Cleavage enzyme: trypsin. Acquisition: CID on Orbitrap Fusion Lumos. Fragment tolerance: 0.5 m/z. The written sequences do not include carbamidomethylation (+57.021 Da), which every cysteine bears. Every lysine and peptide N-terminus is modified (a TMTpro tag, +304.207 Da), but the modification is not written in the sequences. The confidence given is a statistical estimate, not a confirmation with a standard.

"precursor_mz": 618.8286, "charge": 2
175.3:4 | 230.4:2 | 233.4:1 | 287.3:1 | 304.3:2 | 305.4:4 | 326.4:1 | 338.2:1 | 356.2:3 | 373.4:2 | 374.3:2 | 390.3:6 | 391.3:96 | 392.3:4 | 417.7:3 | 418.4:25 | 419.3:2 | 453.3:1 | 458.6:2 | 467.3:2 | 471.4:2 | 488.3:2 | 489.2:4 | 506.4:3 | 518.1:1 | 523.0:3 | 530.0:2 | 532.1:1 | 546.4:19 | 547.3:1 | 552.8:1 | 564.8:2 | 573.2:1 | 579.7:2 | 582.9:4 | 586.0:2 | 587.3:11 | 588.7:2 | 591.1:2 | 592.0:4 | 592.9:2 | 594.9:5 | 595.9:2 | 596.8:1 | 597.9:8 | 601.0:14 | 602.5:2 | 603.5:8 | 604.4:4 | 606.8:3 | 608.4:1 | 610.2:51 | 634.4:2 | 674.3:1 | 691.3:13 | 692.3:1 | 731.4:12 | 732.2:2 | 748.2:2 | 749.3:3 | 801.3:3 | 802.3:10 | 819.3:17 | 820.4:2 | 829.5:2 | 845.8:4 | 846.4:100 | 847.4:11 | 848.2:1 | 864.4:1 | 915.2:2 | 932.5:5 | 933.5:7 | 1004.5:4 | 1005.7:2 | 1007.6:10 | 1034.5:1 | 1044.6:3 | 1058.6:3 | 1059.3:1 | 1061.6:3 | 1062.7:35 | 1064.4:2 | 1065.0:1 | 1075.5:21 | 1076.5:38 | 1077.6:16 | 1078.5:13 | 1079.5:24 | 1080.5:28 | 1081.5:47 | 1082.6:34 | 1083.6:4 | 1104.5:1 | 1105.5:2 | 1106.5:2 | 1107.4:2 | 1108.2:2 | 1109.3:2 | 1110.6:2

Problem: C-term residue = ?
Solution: The residue is arginine (R).

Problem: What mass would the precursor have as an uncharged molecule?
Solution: The calculation (m/z − 1.00728) × 2 returns 1235.643 Da.

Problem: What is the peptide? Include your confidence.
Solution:
#1 LQGQDSER: secure, 99%

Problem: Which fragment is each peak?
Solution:
  175.3 y1
  304.3 y2
  374.3 y3-17
  390.3 a1
  391.3 y3
  392.3 y3 M+1
  418.4 b1
  419.3 b1 M+1
  489.2 y4-17
  506.4 y4
  546.4 b2
  547.3 b2 M+1
  603.5 b3
  604.4 b3 M+1
  610.2 parent-18^2+
  691.3 y6
  692.3 y6 M+1
  731.4 b4
  732.2 b4 M+1
  801.3 y7-18
  802.3 y7-17
  819.3 y7
  820.4 y7 M+1
  846.4 b5
  847.4 b5 M+1
  933.5 b6
  1044.6 b7-18
  1062.7 b7

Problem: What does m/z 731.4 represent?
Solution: The signal at m/z 731.4 is annotated b4: the first 4 residues (LQGQ), charge 1+.

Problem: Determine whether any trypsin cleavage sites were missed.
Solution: No missed cleavages.